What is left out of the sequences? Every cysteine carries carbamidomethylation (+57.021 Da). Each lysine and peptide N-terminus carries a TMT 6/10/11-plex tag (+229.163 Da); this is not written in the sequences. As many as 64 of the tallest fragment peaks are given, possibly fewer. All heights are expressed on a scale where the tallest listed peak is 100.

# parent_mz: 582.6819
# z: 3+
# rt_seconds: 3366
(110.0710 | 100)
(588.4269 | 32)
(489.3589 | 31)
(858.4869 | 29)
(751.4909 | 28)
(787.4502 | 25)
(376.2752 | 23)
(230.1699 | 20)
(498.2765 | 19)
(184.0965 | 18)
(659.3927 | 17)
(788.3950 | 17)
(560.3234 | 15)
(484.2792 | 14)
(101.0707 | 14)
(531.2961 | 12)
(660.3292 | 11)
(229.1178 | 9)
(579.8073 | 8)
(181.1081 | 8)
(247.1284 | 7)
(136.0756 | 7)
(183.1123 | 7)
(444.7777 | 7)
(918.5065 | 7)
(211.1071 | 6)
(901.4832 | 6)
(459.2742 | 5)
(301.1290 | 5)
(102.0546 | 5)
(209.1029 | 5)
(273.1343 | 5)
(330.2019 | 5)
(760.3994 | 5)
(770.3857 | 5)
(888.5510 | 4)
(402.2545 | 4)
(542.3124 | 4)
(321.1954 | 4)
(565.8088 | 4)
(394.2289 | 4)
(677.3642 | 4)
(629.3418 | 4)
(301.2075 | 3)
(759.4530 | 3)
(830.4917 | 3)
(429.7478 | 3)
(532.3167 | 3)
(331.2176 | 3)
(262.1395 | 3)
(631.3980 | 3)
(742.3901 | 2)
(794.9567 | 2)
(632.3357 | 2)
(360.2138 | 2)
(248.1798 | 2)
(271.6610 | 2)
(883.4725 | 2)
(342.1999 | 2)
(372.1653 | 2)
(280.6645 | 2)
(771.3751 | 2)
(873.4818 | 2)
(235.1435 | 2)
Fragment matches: y1+ +K (376.2752) | y2+ +L (489.3589) | y3+ +V (588.4269) | y4+ +Y (751.4909) | y5+ +H (888.5510) | y5++ (444.7777) | b1+ +T (331.2176) | b2+ +Q (459.2742) | b3+ +T (560.3234) | b4+ +V (659.3927) | b5+ +Q (787.4502) | b6+ +A (858.4869) | b7++ +H (498.2765) | b8++ +Y (579.8073) | b9++ +V (629.3418) | b3-H2O+ (542.3124) | b10-NH3++ (677.3642) | a4+ (631.3980) | a5+ (759.4530) | a6+ (830.4917) | internal AH-CO (181.1081) | internal AH (209.1029) | internal HY-CO (273.1343) | internal HY (301.1290) | internal AHY (372.1653) | Q immonium (101.0707) | H immonium (110.0710) | Y immonium (136.0756) | whole tag (230.1699)
Leading candidate: TQTVQAHYVLK [very strong, 99%]
Modified residues: only the fixed ones
Formula: C74[13C]8H134N18[15N]2O21
Precursor mass error: -0.2 ppm
Bonds covered: 10 of 10
Protein match: Alpha-2-macroglobulin (A2M, Q7SIH1)
Protein positions: 473-483
Protein's organism: Bos taurus

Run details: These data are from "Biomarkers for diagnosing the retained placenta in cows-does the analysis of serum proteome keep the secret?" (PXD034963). The analysed material came from Bos taurus. Conditions of this sample: material: serum; time: 12-24 h after calving; mixed groups: retained placenta and physiologic puerperium samples plus pooled internal standard. The enzyme used for digestion was trypsin. The mass spectrometer was Q Exactive.